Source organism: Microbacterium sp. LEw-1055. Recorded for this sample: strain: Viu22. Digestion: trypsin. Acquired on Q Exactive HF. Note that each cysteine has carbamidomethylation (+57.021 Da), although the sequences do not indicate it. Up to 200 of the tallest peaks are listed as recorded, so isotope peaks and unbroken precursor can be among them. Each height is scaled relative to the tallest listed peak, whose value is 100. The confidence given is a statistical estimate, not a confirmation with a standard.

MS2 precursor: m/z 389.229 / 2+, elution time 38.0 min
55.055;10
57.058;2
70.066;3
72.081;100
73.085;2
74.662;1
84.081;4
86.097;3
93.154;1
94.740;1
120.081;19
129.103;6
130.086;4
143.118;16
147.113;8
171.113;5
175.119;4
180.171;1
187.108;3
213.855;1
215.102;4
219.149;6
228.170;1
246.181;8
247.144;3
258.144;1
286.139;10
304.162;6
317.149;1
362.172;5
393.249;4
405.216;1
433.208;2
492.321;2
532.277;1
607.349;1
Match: VADVFVK - 99%
Mods: none
Bond coverage: 5 of 6
Precursor neutral mass: 776.443 Da
Ions assigned:
imm. V	72.081
imm. F	120.081
a2	143.118
b3	286.139
y1	147.113
y2	246.181
VF-CO internal	219.149
y1-H2O	129.103
DVF internal	362.172
b2	171.113
DV internal	215.102
y1-NH3	130.086
imm. K-NH3	84.081
y3	393.249
VF internal	247.144
DV-CO internal	187.108
imm. V isotope	73.085
y4	492.321
ADVF internal	433.208
a3	258.144
b5	532.277
y5	607.349
y2-H2O	228.170